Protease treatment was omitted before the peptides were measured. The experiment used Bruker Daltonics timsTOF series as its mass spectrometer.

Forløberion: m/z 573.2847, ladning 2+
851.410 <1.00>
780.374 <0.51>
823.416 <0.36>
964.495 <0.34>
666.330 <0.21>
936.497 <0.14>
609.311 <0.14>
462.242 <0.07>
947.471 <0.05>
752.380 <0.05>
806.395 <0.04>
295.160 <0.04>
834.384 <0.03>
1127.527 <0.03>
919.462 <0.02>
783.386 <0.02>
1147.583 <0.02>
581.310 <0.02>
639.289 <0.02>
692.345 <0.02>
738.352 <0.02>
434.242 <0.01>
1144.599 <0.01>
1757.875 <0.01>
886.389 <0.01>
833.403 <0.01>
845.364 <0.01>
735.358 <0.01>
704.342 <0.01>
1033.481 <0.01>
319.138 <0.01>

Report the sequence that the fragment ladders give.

The neutral mass is 1144.555 Da for the 2+ precursor at m/z 573.2847.

We read the b series from the N-terminus, starting from a proton (1.007):
b? 462.242: +461.235 = a gap of unknown composition
b? 609.311: +147.069 = F
b? 666.330: +57.019 = G
b? 780.374: +114.044 = N
b? 851.410: +71.036 = A
b? 964.495: +113.085 = L/I
The whole peptide (MH+ - H2O) lies 163.06 above the last b ion, matching Y

The steps fix <gap 461.235>FGNALY, where a mass stands for residues that they leave open. Each L may be isoleucine.

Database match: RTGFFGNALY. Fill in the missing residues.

The gap of 461.235 is RTGF, calculated 461.239.
Its calculated mass is 1144.567 Da, and the precursor gives 1144.555.

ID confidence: 99%
Interpreted peaks: y2 +LY at 295.160 | b4 at 462.242 | b5 +F at 609.311 | b6 +G at 666.330 | b7 +N at 780.374 | b8 +A at 851.410 | b9 +L at 964.495 | b8-H2O at 833.403 | b8-NH3 at 834.384 | b9-NH3 at 947.471 | a4 at 434.242 | a5 at 581.310 | a7 at 752.380 | a8 at 823.416 | a9 at 936.497 | internal-FGN at 319.138